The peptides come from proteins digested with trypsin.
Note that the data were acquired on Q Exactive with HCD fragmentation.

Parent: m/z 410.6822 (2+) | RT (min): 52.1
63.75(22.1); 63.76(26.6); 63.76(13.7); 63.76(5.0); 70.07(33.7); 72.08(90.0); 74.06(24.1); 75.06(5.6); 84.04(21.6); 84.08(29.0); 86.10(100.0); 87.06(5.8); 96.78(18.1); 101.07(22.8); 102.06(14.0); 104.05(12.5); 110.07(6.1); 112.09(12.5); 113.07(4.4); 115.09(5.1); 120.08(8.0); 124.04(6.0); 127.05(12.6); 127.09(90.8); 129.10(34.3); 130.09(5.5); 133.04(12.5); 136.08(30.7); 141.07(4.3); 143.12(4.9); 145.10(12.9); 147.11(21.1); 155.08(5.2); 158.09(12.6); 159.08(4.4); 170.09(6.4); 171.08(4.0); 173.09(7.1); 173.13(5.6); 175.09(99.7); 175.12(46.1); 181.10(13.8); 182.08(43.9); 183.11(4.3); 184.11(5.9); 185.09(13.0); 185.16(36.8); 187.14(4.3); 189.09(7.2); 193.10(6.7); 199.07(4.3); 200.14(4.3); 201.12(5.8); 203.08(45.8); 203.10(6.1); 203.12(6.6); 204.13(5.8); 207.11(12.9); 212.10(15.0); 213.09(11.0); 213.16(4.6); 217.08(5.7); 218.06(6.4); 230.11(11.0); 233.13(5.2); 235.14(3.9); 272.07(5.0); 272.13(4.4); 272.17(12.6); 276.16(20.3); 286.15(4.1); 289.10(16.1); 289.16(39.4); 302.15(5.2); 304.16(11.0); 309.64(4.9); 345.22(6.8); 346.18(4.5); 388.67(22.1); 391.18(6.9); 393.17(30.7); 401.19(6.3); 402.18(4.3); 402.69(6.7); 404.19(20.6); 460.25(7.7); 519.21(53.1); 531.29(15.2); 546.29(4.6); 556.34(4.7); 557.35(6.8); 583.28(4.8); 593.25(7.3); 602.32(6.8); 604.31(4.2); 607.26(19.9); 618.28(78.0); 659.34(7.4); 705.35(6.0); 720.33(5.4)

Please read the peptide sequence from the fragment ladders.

With m/z 410.6822 and charge 2+, the precursor has a neutral mass of 819.350 Da.

y series, reading in from the C-terminus, initial value water plus a proton (19.018):
y1 175.12: +156.10 = R
y2 289.16: +114.04 = N
y3 404.19: +115.03 = D
y4 519.21: +115.02 = D
y5 618.28: +99.07 = V
Subtract the last y ion from the whole peptide (MH+): 202.08 = a gap (could be A + M, or D + S, or T + T, in either order)

Putting the steps together: <202.08>VDDNR. This is not a full sequence.

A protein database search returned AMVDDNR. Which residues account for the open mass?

The gap of 202.08 is AM, calculated 202.078.
Whole peptide: calculated 819.355 Da, measured 819.350.

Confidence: 99%
Ion assignments: 175.12: y_1, 289.16: y_2, 404.19: y_3, 519.21: y_4, 618.28: y_5, 309.64: y_5++, 203.08: b_2, 158.09: y_1-NH3, 272.13: y_2-NH3, 175.09: a_2, 72.08: Imm-V, 87.06: Imm-N, 104.05: Imm-M, 112.09: Imm-R-NH3